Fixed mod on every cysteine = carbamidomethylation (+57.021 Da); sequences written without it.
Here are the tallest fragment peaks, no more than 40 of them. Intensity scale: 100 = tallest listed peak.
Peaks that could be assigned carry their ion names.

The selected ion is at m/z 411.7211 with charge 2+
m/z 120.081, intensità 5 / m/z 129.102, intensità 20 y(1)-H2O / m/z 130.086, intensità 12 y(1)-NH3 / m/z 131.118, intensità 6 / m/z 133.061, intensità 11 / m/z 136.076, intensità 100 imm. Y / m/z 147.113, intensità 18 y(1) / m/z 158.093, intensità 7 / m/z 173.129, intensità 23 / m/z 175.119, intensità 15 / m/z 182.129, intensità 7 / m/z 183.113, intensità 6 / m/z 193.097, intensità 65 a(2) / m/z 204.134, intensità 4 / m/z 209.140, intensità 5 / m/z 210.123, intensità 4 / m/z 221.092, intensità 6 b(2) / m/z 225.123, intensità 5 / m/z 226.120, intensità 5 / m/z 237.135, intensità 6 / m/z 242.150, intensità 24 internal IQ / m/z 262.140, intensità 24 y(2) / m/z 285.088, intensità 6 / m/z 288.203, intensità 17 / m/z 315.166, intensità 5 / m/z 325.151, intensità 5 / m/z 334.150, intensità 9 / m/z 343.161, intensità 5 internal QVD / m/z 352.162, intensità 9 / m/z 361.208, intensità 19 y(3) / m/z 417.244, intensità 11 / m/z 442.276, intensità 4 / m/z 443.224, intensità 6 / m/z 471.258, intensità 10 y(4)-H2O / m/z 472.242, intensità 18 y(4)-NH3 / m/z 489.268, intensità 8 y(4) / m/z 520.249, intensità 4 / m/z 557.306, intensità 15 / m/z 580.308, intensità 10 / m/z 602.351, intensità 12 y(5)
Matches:
1) GYIQVDK (confidence 99%)
Mods: none
Explained intensity: 62%
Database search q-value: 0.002
Precursor neutral mass: 821.428 Da
Residues the ladder does not order: G1-Y2

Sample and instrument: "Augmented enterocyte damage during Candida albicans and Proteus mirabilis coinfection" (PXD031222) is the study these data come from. Species listed for the study: Candida albicans and Proteus mirabilis HI4320. Protease used: trypsin. Instrument | Q Exactive HF.